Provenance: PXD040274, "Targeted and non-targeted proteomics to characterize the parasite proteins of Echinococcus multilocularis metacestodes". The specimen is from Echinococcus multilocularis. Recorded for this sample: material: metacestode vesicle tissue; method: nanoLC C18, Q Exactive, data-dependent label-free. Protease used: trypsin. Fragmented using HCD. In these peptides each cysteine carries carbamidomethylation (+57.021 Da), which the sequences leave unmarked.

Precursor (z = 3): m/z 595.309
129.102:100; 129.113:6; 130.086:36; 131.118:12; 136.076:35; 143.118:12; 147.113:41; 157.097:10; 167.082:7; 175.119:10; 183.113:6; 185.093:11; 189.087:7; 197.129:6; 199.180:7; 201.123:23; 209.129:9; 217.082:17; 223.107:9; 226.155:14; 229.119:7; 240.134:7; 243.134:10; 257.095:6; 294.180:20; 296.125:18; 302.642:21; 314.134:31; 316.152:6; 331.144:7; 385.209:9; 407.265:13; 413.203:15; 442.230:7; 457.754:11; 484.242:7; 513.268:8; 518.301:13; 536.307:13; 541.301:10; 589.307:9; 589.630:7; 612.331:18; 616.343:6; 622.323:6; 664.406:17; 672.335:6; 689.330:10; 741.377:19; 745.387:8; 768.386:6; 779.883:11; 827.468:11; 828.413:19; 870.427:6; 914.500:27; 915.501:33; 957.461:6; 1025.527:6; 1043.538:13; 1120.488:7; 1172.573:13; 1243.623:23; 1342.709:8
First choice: KPSEVAEESYKELFK
Probability: 0.99
Theoretical neutral mass: 1782.9040 Da; Backbone bonds with an ion: 14 of 14; Protein's organism: Echinococcus multilocularis; Neutral mass: 1782.905 Da
Annotation: y1 +K at 147.113, y2 +F at 294.180, y3 +L at 407.265, y4 +E at 536.307, y5 +K at 664.406, y6 +Y at 827.468, y7 +S at 914.500, y7^2+ at 457.754, y8 +E at 1043.538, y9 +E at 1172.573, y10 +A at 1243.623, y10^2+ at 622.323, y11 +V at 1342.709, y13^2+ +SE at 779.883, y14^2+ +P at 828.413, b2 +KP at 226.155, b3^2+ +S at 157.097, b4 +E at 442.230, b5 +V at 541.301, b6 +A at 612.331, b7 +E at 741.377, b8 +E at 870.427, b9 +S at 957.461, b12^2+ +YKE at 689.330, y1-H2O at 129.102, y1-NH3 at 130.086, y4-H2O at 518.301, y8-H2O at 1025.527, y8-H2O^2+ at 513.268, b2-NH3 at 209.129, parent-H2O^3+ at 589.307, parent-NH3^3+ at 589.630, int. PS-H2O at 167.082, int. PS at 185.093, int. SE-CO at 189.087, int. EV-CO at 201.123, int. SE at 217.082, int. EV at 229.119, int. EL at 243.134, int. PSE-H2O at 296.125, int. PSE at 314.134, int. SEV at 316.152, int. PSEV at 413.203, int. PSEVA at 484.242, imm. Y at 136.076